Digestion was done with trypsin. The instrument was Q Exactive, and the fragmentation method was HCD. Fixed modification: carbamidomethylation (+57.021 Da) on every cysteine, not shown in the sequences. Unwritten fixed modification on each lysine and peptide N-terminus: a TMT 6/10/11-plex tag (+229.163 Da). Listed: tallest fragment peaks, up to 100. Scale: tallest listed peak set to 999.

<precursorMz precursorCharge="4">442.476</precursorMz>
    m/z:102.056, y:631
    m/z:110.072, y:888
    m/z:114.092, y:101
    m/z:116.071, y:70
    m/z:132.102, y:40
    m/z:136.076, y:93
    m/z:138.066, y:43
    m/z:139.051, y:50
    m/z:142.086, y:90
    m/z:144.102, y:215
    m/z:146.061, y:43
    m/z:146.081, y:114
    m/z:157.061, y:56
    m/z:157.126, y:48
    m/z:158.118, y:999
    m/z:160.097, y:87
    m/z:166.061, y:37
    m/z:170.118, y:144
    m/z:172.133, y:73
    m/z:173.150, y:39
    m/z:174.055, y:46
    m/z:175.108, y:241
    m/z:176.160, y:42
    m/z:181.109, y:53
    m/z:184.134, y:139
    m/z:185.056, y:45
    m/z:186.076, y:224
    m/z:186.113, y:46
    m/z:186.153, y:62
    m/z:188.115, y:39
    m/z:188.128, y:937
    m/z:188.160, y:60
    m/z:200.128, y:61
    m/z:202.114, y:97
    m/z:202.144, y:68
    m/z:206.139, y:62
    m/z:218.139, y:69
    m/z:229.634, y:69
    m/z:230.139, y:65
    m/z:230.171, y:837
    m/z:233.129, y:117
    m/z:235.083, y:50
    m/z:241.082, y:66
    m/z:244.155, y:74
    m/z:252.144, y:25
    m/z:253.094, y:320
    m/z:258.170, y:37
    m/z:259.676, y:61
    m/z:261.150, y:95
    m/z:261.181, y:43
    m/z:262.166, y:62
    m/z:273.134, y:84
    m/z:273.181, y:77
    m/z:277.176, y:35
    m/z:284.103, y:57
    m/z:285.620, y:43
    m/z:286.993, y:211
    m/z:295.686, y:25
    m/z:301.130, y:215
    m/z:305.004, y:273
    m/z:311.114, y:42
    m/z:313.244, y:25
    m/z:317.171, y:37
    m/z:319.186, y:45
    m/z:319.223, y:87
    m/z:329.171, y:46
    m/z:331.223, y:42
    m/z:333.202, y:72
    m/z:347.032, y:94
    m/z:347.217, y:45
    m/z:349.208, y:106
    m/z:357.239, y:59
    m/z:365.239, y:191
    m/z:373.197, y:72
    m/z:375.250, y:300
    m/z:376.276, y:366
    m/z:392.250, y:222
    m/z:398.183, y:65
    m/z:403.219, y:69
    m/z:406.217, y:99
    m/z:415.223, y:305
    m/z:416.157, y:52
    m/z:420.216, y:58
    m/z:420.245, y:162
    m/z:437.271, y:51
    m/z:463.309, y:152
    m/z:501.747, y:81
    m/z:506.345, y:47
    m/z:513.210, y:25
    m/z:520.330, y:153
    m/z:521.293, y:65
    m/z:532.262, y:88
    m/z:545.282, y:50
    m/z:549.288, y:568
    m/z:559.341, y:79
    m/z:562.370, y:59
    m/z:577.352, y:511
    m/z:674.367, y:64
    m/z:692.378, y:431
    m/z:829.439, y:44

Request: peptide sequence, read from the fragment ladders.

Precursor record: m/z 442.476 | charge 4+ | neutral mass 1765.875 Da.

Reading the y ions from the C-terminus, with water plus a proton (19.018) as the start:
y1 376.276: +357.258 = K(+229.16)
y2 463.309: +87.033 = S
y3 520.330: +57.021 = G
y4 577.352: +57.022 = G
y5 692.378: +115.026 = D
y6 829.439: +137.061 = H
From the end of the y ladder to the whole peptide (MH+): 937.44 = an unassigned stretch

b series read N-terminus first; origin at a proton (1.007):
b1 420.245: +419.238 = W(+3.99) with the terminal +229.16
b2 549.288: +129.043 = E

Joining the ladders at b 549.288 and y 829.439: 389.16 = an unassigned stretch

So far the sequence reads W(kyn)E[gap 389.16]HDGGSK, with masses in place of the unread parts.

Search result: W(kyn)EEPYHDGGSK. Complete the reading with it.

389.16 = EPY (calculated 389.159)
The peptide's calculated mass is 1765.868 Da.

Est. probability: 0.90
Peak assignments: immonium H 110.072, intact tag 230.171, immonium E 102.056, b2 549.288, y4 577.352, y5 692.378, y1 376.276, y6(2+) 415.223, a1 392.250, b1 420.245, y3 520.330, y2 463.309, y6-H2O(2+) 406.217, immonium Y 136.076, y4-H2O 559.341, a2 521.293, internal PYH 398.183, y5-H2O 674.367, internal YHD 416.157, y8(2+) 545.282, y6 829.439, internal PYHD 513.210